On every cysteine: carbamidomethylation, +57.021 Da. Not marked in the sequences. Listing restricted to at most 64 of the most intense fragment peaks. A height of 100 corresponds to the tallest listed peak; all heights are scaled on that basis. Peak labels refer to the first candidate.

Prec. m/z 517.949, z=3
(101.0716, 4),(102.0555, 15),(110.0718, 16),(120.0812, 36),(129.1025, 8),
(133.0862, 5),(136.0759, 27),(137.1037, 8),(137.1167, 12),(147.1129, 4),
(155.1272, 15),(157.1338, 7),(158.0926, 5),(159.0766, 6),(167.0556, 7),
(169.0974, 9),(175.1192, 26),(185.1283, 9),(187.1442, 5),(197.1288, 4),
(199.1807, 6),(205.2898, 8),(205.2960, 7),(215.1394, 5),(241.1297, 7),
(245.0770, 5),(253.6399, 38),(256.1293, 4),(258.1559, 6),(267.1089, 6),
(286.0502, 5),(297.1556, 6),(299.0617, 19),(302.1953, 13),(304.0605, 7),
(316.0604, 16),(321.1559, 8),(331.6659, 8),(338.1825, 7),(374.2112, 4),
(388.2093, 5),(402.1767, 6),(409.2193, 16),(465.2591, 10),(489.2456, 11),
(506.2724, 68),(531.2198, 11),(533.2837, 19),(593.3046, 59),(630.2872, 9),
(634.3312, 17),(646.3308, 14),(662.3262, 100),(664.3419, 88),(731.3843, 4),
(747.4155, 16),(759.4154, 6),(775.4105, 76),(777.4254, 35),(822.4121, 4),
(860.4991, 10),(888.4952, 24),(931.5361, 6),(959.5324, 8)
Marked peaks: 175.1192 (y1+ +R); 338.1825 (y2+ +Y); 409.2193 (y3+ +A); 506.2724 (y4+ +P); 253.6399 (y4++); 593.3046 (y5+ +S); 297.1556 (y5++); 664.3419 (y6+ +A); 777.4254 (y7+ +L); 258.1559 (b2+ +TR); 533.2837 (b4+ +FQ); 662.3262 (b5+ +E); 331.6659 (b5++); 775.4105 (b6+ +L); 388.2093 (b6++); 888.4952 (b7+ +L); 959.5324 (b8+ +A); 158.0926 (y1-NH3+); 321.1559 (y2-NH3+); 489.2456 (y4-NH3+); 646.3308 (y6-H2O+); 759.4154 (y7-H2O+); 241.1297 (b2-NH3+); 634.3312 (a5+); 747.4155 (a6+); 860.4991 (a7+); 931.5361 (a8+); 157.1338 (internal LA-CO); 159.0766 (internal AS); 169.0974 (internal PA); 185.1283 (internal LA); 256.1293 (internal ASP); 101.0716 (Q immonium); 102.0555 (E immonium); 120.0812 (F immonium); 136.0759 (Y immonium)
Potential peptides:
- TRFQELLASPAYR, probability 99%
Calculated monoisotopic mass: 1550.8205 Da | Explained intensity: 78% | Bonds covered: 10 of 12 | Species: Homo sapiens | Measured neutral mass: 1550.825 Da

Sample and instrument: Biological source: Homo sapiens. Sample details: strain: HEK293; material: cells; method: SILAC labelling; fraction: 03. enzyme=trypsin. Fragmentation | HCD.